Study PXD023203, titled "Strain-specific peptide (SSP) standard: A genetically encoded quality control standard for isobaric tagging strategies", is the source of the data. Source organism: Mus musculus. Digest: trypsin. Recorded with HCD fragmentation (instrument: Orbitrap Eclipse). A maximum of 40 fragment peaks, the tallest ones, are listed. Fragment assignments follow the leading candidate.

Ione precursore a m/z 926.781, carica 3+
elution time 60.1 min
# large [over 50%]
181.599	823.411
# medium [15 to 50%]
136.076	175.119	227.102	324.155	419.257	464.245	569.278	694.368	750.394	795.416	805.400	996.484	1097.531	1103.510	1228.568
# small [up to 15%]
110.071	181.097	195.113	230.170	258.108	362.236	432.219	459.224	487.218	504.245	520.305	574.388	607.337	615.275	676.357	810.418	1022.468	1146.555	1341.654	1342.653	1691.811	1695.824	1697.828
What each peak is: 175.119 -> y1, 432.219 -> y3, 569.278 -> y4, 810.418 -> y6, 996.484 -> y8, 1097.531 -> y9, 1228.568 -> y10, 1341.654 -> y11, 419.257 -> b1, 520.305 -> b2, 607.337 -> b3, 694.368 -> b4, 823.411 -> b5, 1146.555 -> b8, 676.357 -> b4-18, 805.400 -> b5-18, 795.416 -> a5, 195.113 -> int(PP), 227.102 -> int(EP), 258.108 -> int(EQ), 324.155 -> int(EPP), 487.218 -> int(PPEY), 615.275 -> int(PPEYQ), 110.071 -> H immonium, 136.076 -> Y immonium, 1342.653 -> y11 M+1
Suggested sequence: [+304.2071]-NTSSEPPEYQLMTGEQIHQER, 0.99
Modifications: a TMTpro tag on the N-terminus | Formula: C111[13C]7H185N31[15N]2O42S | Calculated monoisotopic mass: 2777.3251 Da | Explained intensity: 66% | From protein: Translation initiation factor IF-3, mitochondrial (Mtif3, Q9CZD5) | Position in protein: 117-137 | Protein's organism: Mus musculus | Neutral mass: 2777.321 Da | Stretches of unproven order: P6-E8, Y9-Q10, G14-E15, Q16-I17, Q19-E20